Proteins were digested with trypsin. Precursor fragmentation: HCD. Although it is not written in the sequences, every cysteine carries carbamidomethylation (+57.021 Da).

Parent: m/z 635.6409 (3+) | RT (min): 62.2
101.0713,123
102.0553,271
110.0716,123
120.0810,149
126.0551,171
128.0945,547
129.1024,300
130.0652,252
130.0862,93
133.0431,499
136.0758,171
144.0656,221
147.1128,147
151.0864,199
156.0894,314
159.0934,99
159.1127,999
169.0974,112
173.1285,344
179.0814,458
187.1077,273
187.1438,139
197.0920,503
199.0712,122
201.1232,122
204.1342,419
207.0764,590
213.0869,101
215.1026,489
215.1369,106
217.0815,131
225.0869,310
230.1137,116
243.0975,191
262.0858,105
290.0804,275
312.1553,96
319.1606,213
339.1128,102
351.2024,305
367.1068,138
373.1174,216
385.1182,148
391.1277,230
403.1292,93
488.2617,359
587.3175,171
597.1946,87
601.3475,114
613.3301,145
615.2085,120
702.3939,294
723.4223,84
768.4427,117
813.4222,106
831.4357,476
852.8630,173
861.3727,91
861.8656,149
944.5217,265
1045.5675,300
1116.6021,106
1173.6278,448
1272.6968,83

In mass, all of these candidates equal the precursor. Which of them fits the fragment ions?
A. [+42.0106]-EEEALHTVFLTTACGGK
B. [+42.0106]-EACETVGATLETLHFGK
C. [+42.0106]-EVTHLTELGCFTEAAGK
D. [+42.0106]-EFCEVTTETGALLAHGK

[+42.0106]-EACETVGATLETLHFGK (B).

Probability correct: 0.99
Ion assignments:
mz,ion
102.0553,Imm-E
110.0716,Imm-H
120.0810,Imm-F
129.1024,y1-H2O
130.0862,y1-NH3
133.0431,Imm-C(cam)
144.0656,a1
147.1128,y1
187.1077,y2-NH3
204.1342,y2
215.1026,a2
225.0869,b2-H2O
230.1137,internal-GAT
243.0975,b2
351.2024,y3
373.1174,internal-CET-H2O
385.1182,b3-H2O
391.1277,internal-CET
403.1292,b3
488.2617,y4
587.3175,y11²⁺
601.3475,y5
615.2085,b5-H2O
702.3939,y6
813.4222,y7-H2O
831.4357,y7
944.5217,y8
1045.5675,y9
1116.6021,y10
1173.6278,y11
1272.6968,y12